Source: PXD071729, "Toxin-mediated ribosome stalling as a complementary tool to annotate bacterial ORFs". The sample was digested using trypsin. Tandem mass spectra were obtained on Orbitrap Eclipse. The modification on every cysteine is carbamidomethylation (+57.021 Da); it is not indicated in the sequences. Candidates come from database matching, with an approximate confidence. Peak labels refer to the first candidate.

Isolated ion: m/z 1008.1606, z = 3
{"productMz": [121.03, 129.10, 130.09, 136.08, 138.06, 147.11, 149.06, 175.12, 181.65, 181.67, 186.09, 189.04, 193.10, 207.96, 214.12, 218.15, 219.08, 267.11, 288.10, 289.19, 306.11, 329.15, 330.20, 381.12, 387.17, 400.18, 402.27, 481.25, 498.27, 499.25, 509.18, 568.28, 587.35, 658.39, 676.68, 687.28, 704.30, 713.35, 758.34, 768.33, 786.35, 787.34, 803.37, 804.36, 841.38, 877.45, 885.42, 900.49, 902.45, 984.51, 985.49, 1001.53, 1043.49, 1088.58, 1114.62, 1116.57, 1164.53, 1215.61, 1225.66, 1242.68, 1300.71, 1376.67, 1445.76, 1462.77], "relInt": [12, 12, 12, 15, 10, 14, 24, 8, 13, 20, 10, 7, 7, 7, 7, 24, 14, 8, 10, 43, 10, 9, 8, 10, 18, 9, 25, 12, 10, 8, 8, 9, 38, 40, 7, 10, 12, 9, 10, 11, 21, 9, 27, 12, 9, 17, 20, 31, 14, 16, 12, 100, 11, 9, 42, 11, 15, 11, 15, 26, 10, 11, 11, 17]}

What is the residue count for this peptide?
It has 29 residues.

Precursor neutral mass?
The neutral mass is 3021.460 Da, from (m/z − 1.00728) × 3.

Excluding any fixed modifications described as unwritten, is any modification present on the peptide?
Yes, the peptide is modified: oxidation on M2.

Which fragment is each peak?
147.11 -> y1 +K; 218.15 -> y2 +A; 289.19 -> y3 +A; 402.27 -> y4 +I; 587.35 -> y6 +GQ; 658.39 -> y7 +A; 900.49 -> y9 +NQ; 1001.53 -> y10 +T; 1114.62 -> y11 +I; 1242.68 -> y12 +Q; 1462.77 -> y14 +GY; 219.08 -> b2 +AM(ox); 306.11 -> b3 +S; 704.30 -> b7; 803.37 -> b8 +V; 1215.61 -> b12; 129.10 -> y1-H2O; 130.09 -> y1-NH3; 984.51 -> y10-NH3; 1225.66 -> y12-NH3; 288.10 -> b3-H2O; 387.17 -> b4-H2O; 687.28 -> b7-NH3; 786.35 -> b8-NH3; 885.42 -> b9-NH3; 186.09 -> AN internal; 214.12 -> NV internal; 329.15 -> DVN internal; 381.12 -> CGY internal; 400.18 -> DVNA internal; 509.18 -> CGYQ internal; 136.08 -> imm(Y)

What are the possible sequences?
1) AM(ox)SVANNVVVDVNACGYQITNQAGQIAAK (prob. 99%)

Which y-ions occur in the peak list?
y1, y2, y3, y4, y6, y7, y9, y10, y11, y12 and y14.

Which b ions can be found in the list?
b2, b3, b7, b8 and b12.

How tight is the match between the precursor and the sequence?
A theoretical m/z of 1008.1622 puts the error at -1.6 ppm.

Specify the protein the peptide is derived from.
Serine/threonine-protein kinase PknH (pknH, P9WI70), residues 590 to 618.